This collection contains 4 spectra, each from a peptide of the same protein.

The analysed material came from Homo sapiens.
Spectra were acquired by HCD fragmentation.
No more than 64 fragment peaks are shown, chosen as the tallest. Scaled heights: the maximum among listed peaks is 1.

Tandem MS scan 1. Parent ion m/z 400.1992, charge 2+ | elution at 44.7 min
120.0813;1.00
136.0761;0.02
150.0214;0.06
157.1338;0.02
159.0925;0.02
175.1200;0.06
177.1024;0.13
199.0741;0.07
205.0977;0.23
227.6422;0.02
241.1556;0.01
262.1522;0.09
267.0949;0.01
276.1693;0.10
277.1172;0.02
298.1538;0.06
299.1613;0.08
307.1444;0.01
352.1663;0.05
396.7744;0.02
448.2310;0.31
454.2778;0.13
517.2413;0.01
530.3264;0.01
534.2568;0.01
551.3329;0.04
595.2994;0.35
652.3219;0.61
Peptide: FGFWSR [98%]
Fragment matches: 120.0813 is imm(F) | 159.0925 is imm(W) | 175.1200 is y1+ | 177.1024 is a2+ | 205.0977 is b2+ | 262.1522 is y2+ | 298.1538 is y4++ | 352.1663 is b3+ | 448.2310 is y3+ | 595.2994 is y4+ | 652.3219 is y5+

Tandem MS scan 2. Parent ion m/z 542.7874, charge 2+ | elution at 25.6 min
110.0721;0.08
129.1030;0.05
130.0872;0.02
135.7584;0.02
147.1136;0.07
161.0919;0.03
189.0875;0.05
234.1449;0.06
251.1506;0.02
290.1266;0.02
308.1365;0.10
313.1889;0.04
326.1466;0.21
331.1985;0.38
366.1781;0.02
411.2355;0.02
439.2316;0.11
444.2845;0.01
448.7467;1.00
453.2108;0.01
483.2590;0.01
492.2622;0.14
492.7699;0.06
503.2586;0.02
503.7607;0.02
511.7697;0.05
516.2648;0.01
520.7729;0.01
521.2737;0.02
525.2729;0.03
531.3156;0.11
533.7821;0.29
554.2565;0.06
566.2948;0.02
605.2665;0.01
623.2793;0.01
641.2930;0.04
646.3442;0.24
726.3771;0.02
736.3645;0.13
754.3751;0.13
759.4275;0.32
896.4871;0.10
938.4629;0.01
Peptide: TSHLDSLPSK [99%]
Fragment matches: 110.0721 is imm(H) | 129.1030 is y1-H2O+ | 130.0872 is y1-NH3+ | 147.1136 is y1+ | 161.0919 is a2+ | 189.0875 is b2+ | 234.1449 is y2+ | 251.1506 is HL internal | 308.1365 is b3-H2O+ | 313.1889 is y3-H2O+ | 326.1466 is b3+ | 331.1985 is y3+ | 366.1781 is HLD internal | 411.2355 is a4+ | 439.2316 is b4+ | 444.2845 is y4+ | 448.7467 is y8++ | 453.2108 is SHLD internal | 483.2590 is y9-H2O++ | 492.2622 is y9++ | 531.3156 is y5+ | 533.7821 is prec-H2O++ | 554.2565 is b5+ | 623.2793 is b6-H2O+ | 641.2930 is b6+ | 646.3442 is y6+ | 726.3771 is a7+ | 736.3645 is b7-H2O+ | 754.3751 is b7+ | 759.4275 is y7+ | 896.4871 is y8+ | 938.4629 is b9+

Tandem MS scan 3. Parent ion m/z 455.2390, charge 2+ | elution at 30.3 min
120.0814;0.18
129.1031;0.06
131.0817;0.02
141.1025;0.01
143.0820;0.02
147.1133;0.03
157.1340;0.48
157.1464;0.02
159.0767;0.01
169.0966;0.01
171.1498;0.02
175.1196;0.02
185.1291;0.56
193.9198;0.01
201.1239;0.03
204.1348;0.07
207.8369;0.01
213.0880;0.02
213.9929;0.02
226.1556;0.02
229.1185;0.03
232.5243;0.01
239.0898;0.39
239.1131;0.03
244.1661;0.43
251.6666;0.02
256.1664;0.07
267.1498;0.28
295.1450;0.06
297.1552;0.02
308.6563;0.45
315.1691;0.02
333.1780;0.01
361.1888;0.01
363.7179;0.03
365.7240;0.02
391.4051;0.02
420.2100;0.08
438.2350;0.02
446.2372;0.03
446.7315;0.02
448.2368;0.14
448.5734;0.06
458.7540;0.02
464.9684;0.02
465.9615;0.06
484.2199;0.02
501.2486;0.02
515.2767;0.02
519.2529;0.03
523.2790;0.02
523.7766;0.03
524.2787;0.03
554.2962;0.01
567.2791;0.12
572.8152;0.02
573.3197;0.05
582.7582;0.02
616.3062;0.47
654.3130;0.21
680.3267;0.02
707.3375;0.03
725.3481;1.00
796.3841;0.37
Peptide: LAASFSEGK [99%]
Fragment matches: 120.0814 is imm(F) | 129.1031 is y1-H2O+ | 131.0817 is AS-CO internal | 143.0820 is AA internal | 147.1133 is y1+ | 157.1340 is a2+ | 159.0767 is AS internal | 185.1291 is b2+ | 204.1348 is y2+ | 256.1664 is b3+ | 315.1691 is y3-H2O+ | 333.1780 is y3+ | 420.2100 is y4+ | 446.2372 is prec-H2O++ | 567.2791 is y5+ | 654.3130 is y6+ | 707.3375 is y7-H2O+ | 725.3481 is y7+ | 796.3841 is y8+

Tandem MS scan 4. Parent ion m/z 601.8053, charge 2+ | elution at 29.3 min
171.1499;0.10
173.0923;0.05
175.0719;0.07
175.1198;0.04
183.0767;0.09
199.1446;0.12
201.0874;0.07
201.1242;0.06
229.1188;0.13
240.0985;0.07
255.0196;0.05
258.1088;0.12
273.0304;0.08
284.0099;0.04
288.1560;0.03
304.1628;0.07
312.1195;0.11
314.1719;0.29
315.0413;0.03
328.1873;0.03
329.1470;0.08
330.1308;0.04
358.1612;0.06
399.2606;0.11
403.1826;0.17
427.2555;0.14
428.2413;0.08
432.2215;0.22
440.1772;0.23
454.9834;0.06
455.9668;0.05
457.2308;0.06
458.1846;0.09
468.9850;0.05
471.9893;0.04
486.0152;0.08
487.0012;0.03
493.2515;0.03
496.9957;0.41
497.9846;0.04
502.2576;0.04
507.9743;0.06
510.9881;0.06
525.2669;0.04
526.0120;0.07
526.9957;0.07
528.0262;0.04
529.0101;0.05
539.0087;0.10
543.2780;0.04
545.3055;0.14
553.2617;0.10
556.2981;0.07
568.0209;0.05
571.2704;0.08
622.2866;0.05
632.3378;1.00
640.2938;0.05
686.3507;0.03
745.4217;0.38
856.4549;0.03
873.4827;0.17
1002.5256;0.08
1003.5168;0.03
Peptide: EAEQISIQER [99%]
Fragment matches: 173.0923 is a2+ | 175.1198 is y1+ | 183.0767 is b2-H2O+ | 201.0874 is b2+ | 201.1242 is IS internal | 240.0985 is EQ-H2O internal | 258.1088 is EQ internal | 304.1628 is y2+ | 312.1195 is b3-H2O+ | 329.1470 is AEQ internal | 330.1308 is b3+ | 428.2413 is y7-H2O++ | 432.2215 is y3+ | 440.1772 is b4-H2O+ | 458.1846 is b4+ | 493.2515 is y8-NH3++ | 543.2780 is a5+ | 545.3055 is y4+ | 553.2617 is b5-H2O+ | 571.2704 is b5+ | 632.3378 is y5+ | 640.2938 is b6-H2O+ | 745.4217 is y6+ | 856.4549 is y7-NH3+ | 873.4827 is y7+ | 1002.5256 is y8+

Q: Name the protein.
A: Zinc finger CW-type PWWP domain protein 1 (ZCWPW1, Q9H0M4).

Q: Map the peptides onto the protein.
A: TSHLDSLPSK (348-357), EAEQISIQER (410-419), FGFWSR (423-428), LAASFSEGK (555-563).

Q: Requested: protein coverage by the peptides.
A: The covered part amounts to 35 of 648 residues (5%).